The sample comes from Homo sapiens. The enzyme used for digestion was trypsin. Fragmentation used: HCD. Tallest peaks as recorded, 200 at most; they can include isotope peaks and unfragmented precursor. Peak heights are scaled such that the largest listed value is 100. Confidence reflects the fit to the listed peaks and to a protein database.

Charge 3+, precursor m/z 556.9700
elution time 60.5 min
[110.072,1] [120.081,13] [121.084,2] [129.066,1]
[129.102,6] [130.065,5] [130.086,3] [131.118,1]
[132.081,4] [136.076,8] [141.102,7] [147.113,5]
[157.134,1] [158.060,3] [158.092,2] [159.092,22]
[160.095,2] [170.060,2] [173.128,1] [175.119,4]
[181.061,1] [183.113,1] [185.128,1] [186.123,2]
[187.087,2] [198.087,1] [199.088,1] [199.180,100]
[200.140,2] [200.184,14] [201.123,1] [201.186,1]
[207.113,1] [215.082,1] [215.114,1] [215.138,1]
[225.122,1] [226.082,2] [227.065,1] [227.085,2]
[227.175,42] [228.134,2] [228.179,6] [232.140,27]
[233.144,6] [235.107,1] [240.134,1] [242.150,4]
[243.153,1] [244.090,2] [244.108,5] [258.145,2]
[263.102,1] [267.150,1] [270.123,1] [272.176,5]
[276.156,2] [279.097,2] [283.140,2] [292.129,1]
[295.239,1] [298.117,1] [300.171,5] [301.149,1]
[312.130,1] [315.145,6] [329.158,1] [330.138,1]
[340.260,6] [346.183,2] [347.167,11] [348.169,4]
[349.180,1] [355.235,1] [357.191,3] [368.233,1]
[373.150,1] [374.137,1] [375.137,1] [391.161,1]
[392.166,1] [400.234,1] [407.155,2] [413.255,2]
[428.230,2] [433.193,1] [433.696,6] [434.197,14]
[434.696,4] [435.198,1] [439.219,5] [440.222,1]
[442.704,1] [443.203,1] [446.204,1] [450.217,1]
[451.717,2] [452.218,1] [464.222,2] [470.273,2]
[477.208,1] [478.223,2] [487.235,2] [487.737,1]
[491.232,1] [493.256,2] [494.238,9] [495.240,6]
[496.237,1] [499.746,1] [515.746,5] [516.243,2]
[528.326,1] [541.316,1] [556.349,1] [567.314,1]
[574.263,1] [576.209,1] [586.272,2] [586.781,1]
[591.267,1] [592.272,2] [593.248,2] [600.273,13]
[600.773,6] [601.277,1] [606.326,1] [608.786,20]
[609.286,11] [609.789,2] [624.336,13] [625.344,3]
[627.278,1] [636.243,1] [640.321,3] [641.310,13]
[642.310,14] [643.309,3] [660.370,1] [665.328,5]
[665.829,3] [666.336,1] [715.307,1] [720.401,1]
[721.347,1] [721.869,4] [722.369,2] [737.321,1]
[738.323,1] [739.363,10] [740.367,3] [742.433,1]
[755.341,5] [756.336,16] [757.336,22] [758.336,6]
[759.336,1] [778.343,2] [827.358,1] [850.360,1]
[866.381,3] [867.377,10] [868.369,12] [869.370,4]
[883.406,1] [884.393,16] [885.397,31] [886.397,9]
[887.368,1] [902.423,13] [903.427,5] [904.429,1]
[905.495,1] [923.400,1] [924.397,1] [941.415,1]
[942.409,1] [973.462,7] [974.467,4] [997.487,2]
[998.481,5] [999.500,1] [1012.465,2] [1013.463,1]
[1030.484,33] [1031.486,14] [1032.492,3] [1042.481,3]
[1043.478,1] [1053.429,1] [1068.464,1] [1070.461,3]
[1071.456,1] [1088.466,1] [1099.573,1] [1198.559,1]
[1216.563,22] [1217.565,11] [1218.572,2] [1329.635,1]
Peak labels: y1+ (147.113); y2+ (276.156); y3+ (439.219); y4+ (567.314); y5+ (624.336); y6+ (739.363); y7+ (902.423); y7++ (451.717); y8+ (973.462); y8++ (487.235); y9+ (1030.484); y9++ (515.746); y10+ (1216.563); y10++ (608.786); y11++ (665.328); y12++ (721.869); b2+ (227.175); b3+ (340.260); y1-H2O+ (129.102); y1-NH3+ (130.086); y2-H2O+ (258.145); y5-H2O+ (606.326); y6-H2O+ (721.347); y7-NH3+ (885.397); y7-NH3++ (443.203); y9-H2O+ (1012.465); y10-H2O+ (1198.559); y10-NH3++ (600.273); a2+ (199.180); GA internal (129.066); GK internal (186.123); AY-CO internal (207.113); AY internal (235.107); WG internal (244.108); IW-CO internal (272.176); YD internal (279.097); GAY internal (292.129); IW internal (300.171); DGK internal (301.149); WGA internal (315.145); IWG internal (357.191); GAYD internal (407.155); IIW internal (413.255); IWGA internal (428.230); IIWG internal (470.273); imm Y (136.076); imm W (159.092); imm W 13C (160.095); a2+ 13C (200.184); a2+ 13C2 (201.186); b2+ 13C (228.179); y3+ 13C (440.222); y7++ 13C (452.218); y8++ 13C (487.737); y9++ 13C (516.243); y10-NH3++ 13C (600.773); y10-NH3++ 13C2 (601.277); y10++ 13C (609.286); y10++ 13C2 (609.789); y5+ 13C (625.344); y11++ 13C (665.829); y11++ 13C2 (666.336); y12++ 13C (722.369); y6+ 13C (740.367); y7-NH3+ 13C (886.397); y7+ 13C (903.427); y7+ 13C2 (904.429); y8+ 13C (974.467); y9-H2O+ 13C (1013.463); y9+ 13C (1031.486); y9+ 13C2 (1032.492); y10+ 13C (1217.565); y10+ 13C2 (1218.572)
Top hit: LIIIWGAYDGKYEK
Confidence: 0.99
PTMs: none
Chemical formula: C81H121N17O21
Explained intensity: 59%
Species: Homo sapiens
Residues whose order the peaks leave open: none